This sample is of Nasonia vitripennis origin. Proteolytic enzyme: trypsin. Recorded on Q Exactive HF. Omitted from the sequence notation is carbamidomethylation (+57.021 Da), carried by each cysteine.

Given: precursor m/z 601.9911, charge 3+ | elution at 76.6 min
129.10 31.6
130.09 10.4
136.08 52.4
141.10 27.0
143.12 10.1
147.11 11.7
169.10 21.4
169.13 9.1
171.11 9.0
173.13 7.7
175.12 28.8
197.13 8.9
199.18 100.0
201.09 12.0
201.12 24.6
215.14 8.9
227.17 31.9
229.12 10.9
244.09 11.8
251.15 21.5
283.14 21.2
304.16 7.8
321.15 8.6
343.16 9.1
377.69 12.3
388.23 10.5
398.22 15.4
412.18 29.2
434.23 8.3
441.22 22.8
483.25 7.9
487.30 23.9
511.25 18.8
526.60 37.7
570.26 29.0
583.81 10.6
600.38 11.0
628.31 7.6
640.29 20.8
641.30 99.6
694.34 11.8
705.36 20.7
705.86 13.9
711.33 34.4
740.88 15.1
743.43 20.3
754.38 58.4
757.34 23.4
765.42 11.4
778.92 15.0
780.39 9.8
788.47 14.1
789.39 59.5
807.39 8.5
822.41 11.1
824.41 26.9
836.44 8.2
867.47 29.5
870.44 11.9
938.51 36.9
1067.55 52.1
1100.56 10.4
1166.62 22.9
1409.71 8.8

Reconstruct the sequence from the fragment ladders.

Taking the precursor at m/z 601.9911 with its charge of 3+, we get a neutral mass of 1802.951 Da.

y series | from C-terminus | start H2O + H+ (19.018):
y1 175.12: +156.10 = R
y2 304.16: +129.04 = E
y3 441.22: +137.06 = H
y4 570.26: +129.04 = E
y5 641.30: +71.04 = A
y6 754.38: +113.08 = L/I
y7 867.47: +113.09 = L/I
y8 938.51: +71.04 = A
y9 1067.55: +129.04 = E
y10 1166.62: +99.07 = V
y12 1409.71: +243.09 = a gap, perhaps D + Q, or E + N, or G + W
The whole peptide (MH+) lies 394.25 above the last y ion, matching a gap, left open

Together the steps give [gap 394.25][gap 243.09]VEALLAEHER, with each open stretch written as its mass. L is written for L/I.

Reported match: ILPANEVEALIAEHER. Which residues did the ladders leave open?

ILPA weighs 394.258, for the gap of 394.25.
NE weighs 243.086, for the gap of 243.09.
The peptide's calculated mass is 1802.953 Da.

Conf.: firm
Fragment assignments: 199.18 a2; 641.30 y5; 789.39 y14(2+); 754.38 y6; 1067.55 y9; 526.60 y14(3+); 938.51 y8; 227.17 b2; 867.47 y7; 412.18 int. PANE; 570.26 y4; 175.12 y1; 141.10 int. PA-CO; 201.12 int. EV-CO; 1166.62 y10; 441.22 y3; 169.10 int. PA; 283.14 int. PAN; 640.29 int. PANEVE; 511.25 int. PANEV; 740.88 y13(2+); 377.69 y6(2+); 201.09 int. EA; 244.09 int. NE; 229.12 int. EV; 583.81 y10(2+); 780.39 y14-H2O(2+); 343.16 int. NEV; 1409.71 y12; 321.15 y5(2+); 304.16 y2